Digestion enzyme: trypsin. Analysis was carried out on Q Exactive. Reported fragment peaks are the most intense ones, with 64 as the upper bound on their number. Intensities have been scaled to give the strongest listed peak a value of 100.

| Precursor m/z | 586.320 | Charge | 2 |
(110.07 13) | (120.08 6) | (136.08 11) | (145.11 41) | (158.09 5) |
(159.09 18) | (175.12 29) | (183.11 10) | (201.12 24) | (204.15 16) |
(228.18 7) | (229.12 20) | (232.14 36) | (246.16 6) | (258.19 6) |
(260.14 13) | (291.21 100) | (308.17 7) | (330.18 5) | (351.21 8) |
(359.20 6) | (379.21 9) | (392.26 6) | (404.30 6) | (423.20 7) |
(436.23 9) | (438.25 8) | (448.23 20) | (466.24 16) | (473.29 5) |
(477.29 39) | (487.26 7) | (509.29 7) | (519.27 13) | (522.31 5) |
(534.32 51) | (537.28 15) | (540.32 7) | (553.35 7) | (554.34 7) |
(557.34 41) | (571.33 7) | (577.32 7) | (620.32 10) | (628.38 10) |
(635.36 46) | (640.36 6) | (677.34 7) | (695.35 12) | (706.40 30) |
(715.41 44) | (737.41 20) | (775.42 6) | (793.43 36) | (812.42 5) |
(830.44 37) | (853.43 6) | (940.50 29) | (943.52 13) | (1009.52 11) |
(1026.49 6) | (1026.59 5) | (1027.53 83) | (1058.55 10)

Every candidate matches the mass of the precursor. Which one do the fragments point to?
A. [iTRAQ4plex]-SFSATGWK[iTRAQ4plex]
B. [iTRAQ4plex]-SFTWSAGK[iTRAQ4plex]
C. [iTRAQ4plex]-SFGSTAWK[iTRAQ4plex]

Select A ([iTRAQ4plex]-SFSATGWK[iTRAQ4plex]).

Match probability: 99%
Fragment annotation:
imm. F 120.08
cleaved tag 145.11
imm. W 159.09
a1 204.15
b1 232.14
y1 291.21
a2 351.21
b2 379.21
a3 438.25
b3-H2O 448.23
b3 466.24
y2 477.29
a4 509.29
b4-H2O 519.27
y3 534.32
b4 537.28
parent-H2O++ 577.32
b5-H2O 620.32
y4 635.36
b6-H2O 677.34
b6 695.35
y5 706.40
y6-H2O 775.42
y6 793.43
y7 940.50